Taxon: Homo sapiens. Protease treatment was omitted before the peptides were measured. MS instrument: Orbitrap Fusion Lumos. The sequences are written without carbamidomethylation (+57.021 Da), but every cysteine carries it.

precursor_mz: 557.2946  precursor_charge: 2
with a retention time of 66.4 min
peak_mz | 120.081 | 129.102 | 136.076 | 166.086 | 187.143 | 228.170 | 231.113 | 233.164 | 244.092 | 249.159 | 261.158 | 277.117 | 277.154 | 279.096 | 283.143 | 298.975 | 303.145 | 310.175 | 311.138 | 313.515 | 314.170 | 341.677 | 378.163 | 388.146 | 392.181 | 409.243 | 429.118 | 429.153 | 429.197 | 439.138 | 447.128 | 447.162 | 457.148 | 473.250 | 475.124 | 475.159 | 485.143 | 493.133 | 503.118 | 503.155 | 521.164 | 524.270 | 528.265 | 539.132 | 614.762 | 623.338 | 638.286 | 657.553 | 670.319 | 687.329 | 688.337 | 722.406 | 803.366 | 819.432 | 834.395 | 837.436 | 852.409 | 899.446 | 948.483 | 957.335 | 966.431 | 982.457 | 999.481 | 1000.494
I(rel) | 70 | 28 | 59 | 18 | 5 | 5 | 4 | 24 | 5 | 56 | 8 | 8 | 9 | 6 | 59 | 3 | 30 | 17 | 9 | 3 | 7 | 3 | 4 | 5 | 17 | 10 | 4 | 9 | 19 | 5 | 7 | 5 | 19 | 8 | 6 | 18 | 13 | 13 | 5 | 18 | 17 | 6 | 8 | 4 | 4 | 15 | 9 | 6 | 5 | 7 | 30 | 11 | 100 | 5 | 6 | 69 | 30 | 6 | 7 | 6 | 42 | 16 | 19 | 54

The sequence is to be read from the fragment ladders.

Given a precursor m/z of 557.2946 and a charge of 2+, the neutral mass equals 1112.575 Da.

Reading from the C-terminal end, the y series starts at water plus a proton (19.018):
y2 310.175: +291.157 = maybe K + Y; order not shown
y3 409.243: +99.068 = V
y4 524.270: +115.027 = D
y5 623.338: +99.068 = V
y6 722.406: +99.068 = V
y7 837.436: +115.030 = D
y8 1000.494: +163.058 = Y
The whole peptide (MH+) lies 113.09 above the last y ion, matching L/I

The b-ion series, read from the N-terminus, with a start of 1.007 (one proton):
b2 277.154: +276.147 = maybe L/I + Y; order not shown
b3 392.181: +115.027 = D

Sequence with mass gaps: LYDVVDV<291.157>. Any L could be I.

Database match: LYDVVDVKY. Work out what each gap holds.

The gap of 291.157 is KY, calculated 291.158.
Calculated mass 1112.575 Da; observed 1112.575 Da.

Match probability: 0.99
Peak assignments: {"136.076": "immonium Y", "249.159": "a2", "277.154": "b2", "310.175": "y2", "314.170": "DVV internal", "378.163": "YDV internal", "392.181": "b3", "409.243": "y3", "429.197": "DVVD internal", "524.270": "y4", "623.338": "y5", "687.329": "b6-H2O", "722.406": "y6", "837.436": "y7", "1000.494": "y8"}